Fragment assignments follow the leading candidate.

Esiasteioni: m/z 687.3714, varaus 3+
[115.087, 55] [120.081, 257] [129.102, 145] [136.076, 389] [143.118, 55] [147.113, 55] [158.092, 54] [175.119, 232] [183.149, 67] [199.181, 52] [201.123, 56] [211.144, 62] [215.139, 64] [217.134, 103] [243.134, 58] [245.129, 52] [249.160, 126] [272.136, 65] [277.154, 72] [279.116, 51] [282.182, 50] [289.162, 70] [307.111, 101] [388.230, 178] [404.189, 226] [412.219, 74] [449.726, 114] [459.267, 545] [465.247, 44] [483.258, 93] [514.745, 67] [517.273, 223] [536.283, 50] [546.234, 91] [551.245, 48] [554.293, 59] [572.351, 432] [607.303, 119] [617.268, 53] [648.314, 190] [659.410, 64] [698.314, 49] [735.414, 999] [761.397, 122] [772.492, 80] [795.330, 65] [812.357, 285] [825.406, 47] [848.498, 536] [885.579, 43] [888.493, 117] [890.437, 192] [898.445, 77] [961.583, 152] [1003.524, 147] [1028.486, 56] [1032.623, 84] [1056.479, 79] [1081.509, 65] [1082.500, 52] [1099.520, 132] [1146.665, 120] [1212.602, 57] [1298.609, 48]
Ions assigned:
- 175.119: y1+ +R
- 289.162: y2+ +N
- 388.230: y3+ +V
- 459.267: y4+ +A
- 572.351: y5+ +L
- 735.414: y6+ +Y
- 848.498: y7+ +I
- 961.583: y8+ +L
- 1032.623: y9+ +A
- 1146.665: y10+ +N
- 412.219: b5+
- 483.258: b6+ +A
- 554.293: b7+ +A
- 1028.486: b11+
- 1099.520: b12+ +A
- 1212.602: b13+ +L
- 158.092: y1-NH3+
- 272.136: y2-NH3+
- 465.247: b6-H2O+
- 536.283: b7-H2O+
- 1081.509: b12-H2O+
- 1082.500: b12-NH3+
- 183.149: internal PL-CO
- 211.144: internal PL
- 249.160: internal IY-CO
- 277.154: internal IY
- 282.182: internal PLA
- 136.076: imm. Y
Sequence: GGSPLAATC[Carbamidomethyl]VNALIYLAVNR
Confidence in the match: almost certain
Also possible: none in contention
Modified residues: carbamidomethylation on C9 | Molecular formula: C90H150N26O27S | Explained intensity: 57% | Backbone bonds with an ion: 13 of 19 | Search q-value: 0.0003 | Precursor neutral mass: 2059.092 Da

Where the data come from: The digestion used trypsin. Fragmentation was carried out by HCD, with Orbitrap Exploris 480 as the instrument.